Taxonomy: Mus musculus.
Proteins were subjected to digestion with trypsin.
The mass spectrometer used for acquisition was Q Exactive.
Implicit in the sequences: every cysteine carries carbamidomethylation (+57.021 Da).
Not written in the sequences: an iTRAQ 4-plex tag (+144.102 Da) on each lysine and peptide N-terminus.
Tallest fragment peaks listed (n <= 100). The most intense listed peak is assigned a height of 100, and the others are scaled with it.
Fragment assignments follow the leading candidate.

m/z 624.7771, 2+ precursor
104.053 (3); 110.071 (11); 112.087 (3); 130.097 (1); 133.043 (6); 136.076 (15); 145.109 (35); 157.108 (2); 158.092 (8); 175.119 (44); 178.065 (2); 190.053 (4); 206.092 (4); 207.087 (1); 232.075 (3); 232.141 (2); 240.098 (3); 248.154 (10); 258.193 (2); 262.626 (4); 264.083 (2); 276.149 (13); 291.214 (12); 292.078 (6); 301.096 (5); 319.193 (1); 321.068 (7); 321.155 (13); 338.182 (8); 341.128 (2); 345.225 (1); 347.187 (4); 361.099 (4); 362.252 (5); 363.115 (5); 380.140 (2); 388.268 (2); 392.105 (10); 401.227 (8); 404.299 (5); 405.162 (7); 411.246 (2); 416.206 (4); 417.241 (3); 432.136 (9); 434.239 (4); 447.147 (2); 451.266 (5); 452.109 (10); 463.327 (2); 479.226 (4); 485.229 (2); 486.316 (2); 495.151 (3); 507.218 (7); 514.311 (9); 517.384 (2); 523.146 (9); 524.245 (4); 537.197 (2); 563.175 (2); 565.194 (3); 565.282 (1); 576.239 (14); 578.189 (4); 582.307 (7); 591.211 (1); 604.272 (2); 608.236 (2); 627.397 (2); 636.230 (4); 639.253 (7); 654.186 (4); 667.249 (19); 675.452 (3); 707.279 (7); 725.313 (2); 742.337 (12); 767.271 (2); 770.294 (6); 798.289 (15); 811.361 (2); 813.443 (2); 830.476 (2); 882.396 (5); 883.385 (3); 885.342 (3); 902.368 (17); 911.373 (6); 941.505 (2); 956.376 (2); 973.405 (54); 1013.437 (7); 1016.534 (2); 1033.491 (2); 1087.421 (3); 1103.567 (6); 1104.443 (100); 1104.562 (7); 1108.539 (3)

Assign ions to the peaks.
104.053 (imm(M)); 112.087 (imm(R-NH3)); 133.043 (imm(C(cam))); 136.076 (imm(Y)); 145.109 (whole tag); 157.108 (y1-H2O+); 158.092 (y1-NH3+); 175.119 (y1+); 248.154 (a1+); 276.149 (b1+); 319.193 (a2+); 321.155 (y2-NH3+); 338.182 (y2+); 347.187 (b2+); 392.105 (internal-ACC); 405.162 (internal-CML); 434.239 (y3-NH3+); 451.266 (y3+); 452.109 (internal-CCM); 479.226 (a3+); 507.218 (b3+); 523.146 (internal-ACCM); 565.194 (internal-CCML); 565.282 (y4-NH3+); 582.307 (y4+); 639.253 (a4+); 667.249 (b4+); 725.313 (y5-NH3+); 742.337 (y5+); 770.294 (a5+); 798.289 (b5+); 885.342 (y6-NH3+); 902.368 (y6+); 911.373 (b6+); 956.376 (y7-NH3+); 973.405 (y7+)

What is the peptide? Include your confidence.
1) MACCMLYR (0.99)

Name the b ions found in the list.
b1, b2, b3, b4, b5 and b6.

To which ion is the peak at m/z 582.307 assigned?
m/z 582.307 = y4+; the last 4 residues (MLYR), charge 1+.